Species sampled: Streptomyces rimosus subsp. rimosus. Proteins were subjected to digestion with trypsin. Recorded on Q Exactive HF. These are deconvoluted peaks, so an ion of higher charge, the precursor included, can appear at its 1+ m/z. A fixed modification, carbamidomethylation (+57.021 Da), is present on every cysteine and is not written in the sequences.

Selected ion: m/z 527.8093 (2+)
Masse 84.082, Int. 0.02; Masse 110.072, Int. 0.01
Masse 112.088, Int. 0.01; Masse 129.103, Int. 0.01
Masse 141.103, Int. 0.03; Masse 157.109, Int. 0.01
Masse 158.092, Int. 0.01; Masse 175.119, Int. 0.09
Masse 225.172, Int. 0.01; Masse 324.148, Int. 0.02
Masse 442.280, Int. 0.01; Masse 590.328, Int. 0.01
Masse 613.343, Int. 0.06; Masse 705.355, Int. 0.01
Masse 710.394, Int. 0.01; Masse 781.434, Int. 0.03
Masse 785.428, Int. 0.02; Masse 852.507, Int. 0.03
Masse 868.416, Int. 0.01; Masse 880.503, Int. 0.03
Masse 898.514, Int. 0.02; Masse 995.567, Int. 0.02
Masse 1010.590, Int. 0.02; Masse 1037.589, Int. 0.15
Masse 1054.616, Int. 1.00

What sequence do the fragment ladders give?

Precursor m/z = 527.8093, charge = 2+, neutral mass = 1053.604 Da.

Beginning at water plus a proton (19.018), read the y ions from the C-terminus:
y1 175.119: +156.101 = R
y(n) 442.280: +267.161 = residues not identified by this step
y(n) 785.428: +343.148 = residues not identified by this step
y(n) 898.514: +113.086 = L/I
From the final y ion to the whole peptide (MH+): 156.10 = R

b ladder (N-terminus first), start = proton (1.007):
b(n) 613.343: +612.336 = residues not identified by this step
b(n) 710.394: +97.051 = P
b(n) 781.434: +71.040 = A
b(n) 880.503: +99.069 = V
MH+ - H2O - last b ion: 156.10 = R

These steps get as far as RL[gap 343.148]PAVR, leaving the gaps open. Read L as L or I.

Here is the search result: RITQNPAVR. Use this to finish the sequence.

- TQN: calculated 343.149, observed 343.148
Its calculated mass is 1053.604 Da, and the precursor gives 1053.604.

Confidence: very high, 99%
Ions assigned:
p 1054.616
y1 175.119
b5 613.343
b7 781.434
a8 852.507
b8 880.503
y7 785.428
y8 898.514
imm(R-17) 112.088
b6 710.394
y1-18 157.109
y4 442.280
y1-17 158.092